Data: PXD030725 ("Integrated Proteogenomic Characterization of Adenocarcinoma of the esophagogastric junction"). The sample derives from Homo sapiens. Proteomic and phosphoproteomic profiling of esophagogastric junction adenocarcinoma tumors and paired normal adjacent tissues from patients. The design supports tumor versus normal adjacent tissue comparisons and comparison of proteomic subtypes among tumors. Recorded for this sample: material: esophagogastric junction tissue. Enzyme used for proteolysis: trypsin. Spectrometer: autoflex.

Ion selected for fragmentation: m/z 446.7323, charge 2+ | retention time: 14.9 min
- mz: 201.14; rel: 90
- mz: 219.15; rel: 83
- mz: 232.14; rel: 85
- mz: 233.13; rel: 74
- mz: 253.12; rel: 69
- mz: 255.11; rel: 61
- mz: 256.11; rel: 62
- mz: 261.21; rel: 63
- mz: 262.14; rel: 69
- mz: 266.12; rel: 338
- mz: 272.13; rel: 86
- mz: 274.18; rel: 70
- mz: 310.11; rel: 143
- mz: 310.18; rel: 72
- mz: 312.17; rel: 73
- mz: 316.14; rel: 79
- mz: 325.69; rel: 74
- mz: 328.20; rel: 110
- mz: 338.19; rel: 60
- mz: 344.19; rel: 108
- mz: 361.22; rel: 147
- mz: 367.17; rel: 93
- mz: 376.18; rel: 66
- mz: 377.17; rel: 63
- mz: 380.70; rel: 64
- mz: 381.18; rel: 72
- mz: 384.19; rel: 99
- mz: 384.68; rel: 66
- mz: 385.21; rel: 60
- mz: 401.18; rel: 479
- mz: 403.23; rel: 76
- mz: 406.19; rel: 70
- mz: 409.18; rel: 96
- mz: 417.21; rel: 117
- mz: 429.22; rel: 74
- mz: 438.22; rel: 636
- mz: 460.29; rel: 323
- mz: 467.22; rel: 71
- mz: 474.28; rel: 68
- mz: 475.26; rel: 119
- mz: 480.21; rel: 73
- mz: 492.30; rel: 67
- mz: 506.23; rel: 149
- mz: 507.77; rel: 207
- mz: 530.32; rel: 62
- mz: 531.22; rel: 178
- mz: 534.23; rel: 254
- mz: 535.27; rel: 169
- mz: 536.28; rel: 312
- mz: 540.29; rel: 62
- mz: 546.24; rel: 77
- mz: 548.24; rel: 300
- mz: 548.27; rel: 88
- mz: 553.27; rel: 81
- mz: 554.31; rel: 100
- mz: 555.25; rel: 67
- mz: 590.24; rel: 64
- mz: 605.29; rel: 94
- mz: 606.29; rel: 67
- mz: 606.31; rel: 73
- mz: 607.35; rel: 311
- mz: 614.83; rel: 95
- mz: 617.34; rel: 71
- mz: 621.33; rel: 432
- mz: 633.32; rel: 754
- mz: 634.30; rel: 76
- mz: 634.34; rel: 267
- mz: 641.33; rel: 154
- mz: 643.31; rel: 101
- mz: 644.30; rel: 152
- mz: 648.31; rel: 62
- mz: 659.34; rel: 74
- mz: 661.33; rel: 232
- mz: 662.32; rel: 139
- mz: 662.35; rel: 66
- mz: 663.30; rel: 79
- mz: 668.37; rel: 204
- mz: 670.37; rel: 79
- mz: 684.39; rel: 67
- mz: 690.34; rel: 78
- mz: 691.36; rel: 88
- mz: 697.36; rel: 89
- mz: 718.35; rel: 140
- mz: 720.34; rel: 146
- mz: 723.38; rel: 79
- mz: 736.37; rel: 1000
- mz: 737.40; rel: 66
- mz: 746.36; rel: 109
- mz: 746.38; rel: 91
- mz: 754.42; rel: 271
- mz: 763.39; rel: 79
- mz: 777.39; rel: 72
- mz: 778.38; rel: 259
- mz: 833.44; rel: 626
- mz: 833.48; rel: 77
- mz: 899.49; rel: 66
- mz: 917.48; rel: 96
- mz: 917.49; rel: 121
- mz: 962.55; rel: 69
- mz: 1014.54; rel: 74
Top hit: RDEFLGR
Posterior probability: 0.99
PTMs: none
Chemical formula: C38H61N13O12
Precursor error: -7.0 ppm
Backbone bonds with an ion: 5 of 6
From protein: Mitochondrial disaggregase (CLPB, Q9H078)
Organism: Homo sapiens
Neutral mass: 891.450 Da
Order taken from the database: R1-D2
Marked peaks:
232.14: y2
272.13: b2
328.20: y3-NH3
401.18: b3
438.22: parent-NH3++
474.28: y4-H2O
475.26: y4-NH3
492.30: y4
531.22: b4-NH3
548.24: b4
621.33: y5
643.31: b5-H2O
644.30: b5-NH3
661.33: b5
718.35: b6